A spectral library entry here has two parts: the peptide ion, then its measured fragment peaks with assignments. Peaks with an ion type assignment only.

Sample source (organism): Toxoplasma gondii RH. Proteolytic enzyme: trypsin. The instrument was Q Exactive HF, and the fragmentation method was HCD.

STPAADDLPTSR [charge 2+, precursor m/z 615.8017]
MZ 874.428 INT 100.00 y8
MZ 169.097 INT 87.65 internal-PA
MZ 573.336 INT 75.54 y5
MZ 141.102 INT 73.05 internal-PA-CO
MZ 945.465 INT 72.12 y9
MZ 460.252 INT 60.74 y4
MZ 521.763 INT 60.25 y10 2+
MZ 688.363 INT 40.01 y6
MZ 1042.518 INT 38.48 y10
MZ 803.392 INT 34.23 y7
MZ 240.134 INT 28.37 internal-PAA
MZ 143.082 INT 22.57 internal-AA
MZ 161.092 INT 21.12 a2
MZ 470.189 INT 20.45 internal-PAADD
MZ 175.119 INT 19.30 y1
MZ 355.161 INT 18.86 internal-PAAD
MZ 189.087 INT 15.08 b2
MZ 86.097 INT 12.78 immonium L/I
MZ 443.225 INT 9.61 y4-NH3
MZ 115.087 INT 6.08 internal-AA-CO
MZ 171.076 INT 4.68 b2-H2O
MZ 268.130 INT 4.47 b3-H2O
MZ 112.087 INT 4.20 immonium R-NH3
MZ 262.151 INT 3.70 y2
MZ 181.098 INT 3.13 internal-TP-H2O
MZ 606.802 INT 3.12 precursor-H2O 2+
MZ 302.098 INT 2.94 internal-ADD
MZ 339.165 INT 2.76 b4-H2O
MZ 199.107 INT 2.58 internal-TP
MZ 607.292 INT 2.37 precursor-NH3 2+
MZ 357.177 INT 2.37 b4
MZ 129.113 INT 2.02 immonium R
Confidence in the match: firm, 99%

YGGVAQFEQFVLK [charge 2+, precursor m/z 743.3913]
MZ 278.114 INT 100.00 b3
MZ 136.076 INT 69.34 immonium Y
MZ 349.188 INT 56.25 a4
MZ 129.103 INT 51.22 y1-H2O
MZ 221.093 INT 42.77 b2
MZ 1109.600 INT 38.26 y9
MZ 910.503 INT 33.47 y7
MZ 405.178 INT 23.77 internal-QFE
MZ 260.197 INT 20.06 y2
MZ 147.113 INT 19.98 y1
MZ 214.119 INT 19.65 internal-GGV
MZ 506.335 INT 17.70 y4
MZ 120.081 INT 15.73 immonium F
MZ 285.155 INT 14.67 internal-GGVA
MZ 763.441 INT 14.65 y6
MZ 1021.540 INT 14.44 y8-NH3
MZ 200.104 INT 14.17 internal-AQ
MZ 377.181 INT 14.12 b4
MZ 552.246 INT 13.35 internal-FEQF
MZ 359.267 INT 13.16 y3
MZ 634.395 INT 12.62 y5
MZ 375.203 INT 11.26 internal-QFV
MZ 1038.561 INT 10.60 y8
MZ 130.087 INT 9.03 y1-NH3
MZ 420.225 INT 7.76 a5
MZ 276.136 INT 7.75 internal-QF
MZ 277.119 INT 6.77 internal-FE
MZ 193.098 INT 6.73 a2
MZ 258.109 INT 6.41 internal-EQ
MZ 617.370 INT 5.86 y5-NH3
MZ 510.779 INT 5.82 y8-H2O 2+
MZ 1322.703 INT 5.44 y12
MZ 448.220 INT 5.29 b5
MZ 347.173 INT 5.11 internal-AQF
MZ 157.097 INT 4.88 internal-GV
MZ 387.167 INT 4.85 internal-QFE-H2O
MZ 723.349 INT 4.64 b7
MZ 504.250 INT 4.39 internal-EQFV
MZ 247.144 INT 4.21 internal-FV
MZ 1020.552 INT 4.07 y8-H2O
MZ 240.098 INT 3.97 internal-EQ-H2O
MZ 745.425 INT 3.18 y6-H2O
MZ 446.240 INT 3.18 internal-VAQF
MZ 228.135 INT 3.06 internal-GVA
MZ 248.142 INT 2.90 internal-QF-CO
Confidence in the match: firm, 99%

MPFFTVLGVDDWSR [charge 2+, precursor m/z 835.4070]
MZ 947.462 INT 100.00 y8
MZ 1147.577 INT 79.19 y10
MZ 376.170 INT 73.29 b3
MZ 448.231 INT 66.47 y3
MZ 120.081 INT 64.99 immonium F
MZ 1294.641 INT 60.35 y11
MZ 245.129 INT 57.24 y2-NH3
MZ 1046.534 INT 52.16 y9
MZ 563.266 INT 50.46 y4
MZ 392.197 INT 37.25 internal-PFF
MZ 175.119 INT 28.13 y1
MZ 1441.692 INT 22.82 y12
MZ 201.106 INT 21.08 a2
MZ 493.246 INT 18.68 internal-PFFT
MZ 678.288 INT 18.23 y5
MZ 229.100 INT 17.78 b2
MZ 523.240 INT 17.11 b4
MZ 495.247 INT 17.05 a4
MZ 173.129 INT 14.57 internal-TV-CO
MZ 358.161 INT 14.45 b3-H2O
MZ 606.283 INT 12.84 b5-H2O
MZ 201.125 INT 12.14 internal-TV
MZ 777.350 INT 11.13 y6
MZ 592.313 INT 10.41 internal-PFFTV
MZ 159.092 INT 8.98 immonium W
MZ 262.153 INT 8.70 y2
Confidence in the match: firm, 99%